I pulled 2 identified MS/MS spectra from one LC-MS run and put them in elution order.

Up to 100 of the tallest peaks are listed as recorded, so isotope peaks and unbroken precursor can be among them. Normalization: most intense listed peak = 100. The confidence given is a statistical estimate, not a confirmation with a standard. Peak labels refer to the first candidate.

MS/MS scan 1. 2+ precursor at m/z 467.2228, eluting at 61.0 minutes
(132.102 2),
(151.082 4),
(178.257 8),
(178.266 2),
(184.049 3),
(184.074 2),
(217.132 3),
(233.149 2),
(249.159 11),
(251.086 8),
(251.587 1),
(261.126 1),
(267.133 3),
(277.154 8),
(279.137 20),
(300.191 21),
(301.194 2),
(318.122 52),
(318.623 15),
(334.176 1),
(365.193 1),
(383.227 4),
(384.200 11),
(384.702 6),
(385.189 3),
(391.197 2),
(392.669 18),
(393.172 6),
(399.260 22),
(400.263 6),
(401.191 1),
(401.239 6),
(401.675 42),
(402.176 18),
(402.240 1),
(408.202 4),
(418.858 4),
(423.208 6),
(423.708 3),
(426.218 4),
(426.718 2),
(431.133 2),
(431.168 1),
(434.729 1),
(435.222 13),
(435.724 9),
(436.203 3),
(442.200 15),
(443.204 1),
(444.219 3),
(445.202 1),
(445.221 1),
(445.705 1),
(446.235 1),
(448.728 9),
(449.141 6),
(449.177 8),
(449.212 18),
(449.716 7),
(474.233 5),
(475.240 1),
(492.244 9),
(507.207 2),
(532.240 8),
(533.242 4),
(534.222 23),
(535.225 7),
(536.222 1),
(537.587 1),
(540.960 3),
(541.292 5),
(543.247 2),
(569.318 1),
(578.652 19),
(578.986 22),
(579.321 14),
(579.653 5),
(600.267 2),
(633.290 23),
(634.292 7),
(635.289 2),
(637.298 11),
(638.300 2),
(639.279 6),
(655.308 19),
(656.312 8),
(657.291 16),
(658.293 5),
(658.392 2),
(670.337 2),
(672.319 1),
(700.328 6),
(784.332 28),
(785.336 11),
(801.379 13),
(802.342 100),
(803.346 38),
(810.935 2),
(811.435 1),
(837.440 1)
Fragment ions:
132.10: y1
279.14: y2
442.20: y3
543.25: y4
600.27: y5
657.29: y6
277.15: b2
334.18: b3
391.20: b4
492.24: b5
655.31: b6
802.34: b7
261.13: y2-H2O
639.28: y6-H2O
474.23: b5-H2O
637.30: b6-H2O
784.33: b7-H2O
249.16: a2
435.22: precursor-CH4SO²⁺
435.72: precursor-CH4SO²⁺ 13C
443.20: y3 13C
475.24: b5-H2O 13C
638.30: b6-H2O 13C
656.31: b6 13C
658.29: y6 13C
785.34: b7-H2O 13C
803.35: b7 13C
What it could be:
1. IYGGTYM(+15.99)L	99%
Calculated monoisotopic mass: 932.4314 Da; Bonds covered: 6 of 7; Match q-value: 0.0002; Observed mass: 932.431 Da

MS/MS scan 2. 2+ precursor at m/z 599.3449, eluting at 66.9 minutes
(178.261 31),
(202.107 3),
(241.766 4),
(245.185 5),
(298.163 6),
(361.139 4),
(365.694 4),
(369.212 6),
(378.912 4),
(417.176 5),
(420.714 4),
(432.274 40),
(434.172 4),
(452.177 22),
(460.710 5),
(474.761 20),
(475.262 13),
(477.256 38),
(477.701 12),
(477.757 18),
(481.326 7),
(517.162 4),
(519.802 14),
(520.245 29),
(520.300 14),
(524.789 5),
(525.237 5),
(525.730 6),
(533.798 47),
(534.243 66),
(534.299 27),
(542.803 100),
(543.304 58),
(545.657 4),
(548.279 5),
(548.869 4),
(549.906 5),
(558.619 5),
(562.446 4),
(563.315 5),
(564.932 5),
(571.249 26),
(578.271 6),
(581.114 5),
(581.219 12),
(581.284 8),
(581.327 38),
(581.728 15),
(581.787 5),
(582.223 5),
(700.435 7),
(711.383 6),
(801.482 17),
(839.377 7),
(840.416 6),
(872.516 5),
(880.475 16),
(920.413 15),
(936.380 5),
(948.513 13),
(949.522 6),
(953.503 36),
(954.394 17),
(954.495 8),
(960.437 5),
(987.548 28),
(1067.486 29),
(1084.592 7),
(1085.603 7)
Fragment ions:
245.19: y2
700.44: y6
801.48: y7
872.52: y8
987.55: y9
1084.59: y10
542.80: y10²⁺
711.38: b7
953.50: b9
477.26: b9²⁺
533.80: b10²⁺
524.79: b10-H2O²⁺
477.76: b9²⁺ 13C
534.30: b10²⁺ 13C
543.30: y10²⁺ 13C
1085.60: y10 13C
What it could be:
1. IPDATGRLEIL	98%
Calculated monoisotopic mass: 1196.6765 Da; Bonds covered: 8 of 10; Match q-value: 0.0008; From protein: Transitional endoplasmic reticulum ATPase (VCP, P55072); Observed mass: 1196.675 Da

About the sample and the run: The biological source of the sample is Homo sapiens. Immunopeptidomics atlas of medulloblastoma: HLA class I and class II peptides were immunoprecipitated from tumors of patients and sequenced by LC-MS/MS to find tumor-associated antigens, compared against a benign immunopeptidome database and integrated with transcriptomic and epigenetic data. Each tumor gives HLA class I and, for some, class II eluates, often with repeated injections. Sample conditions: material: brain tumor tissue; clinical group: medulloblastoma; extract: HLA class I immunoprecipitation (W6/32). The peptides under study were measured in the absence of a protease digestion step. The peptide ions were fragmented by CID; the mass spectrometer was Orbitrap Fusion Lumos.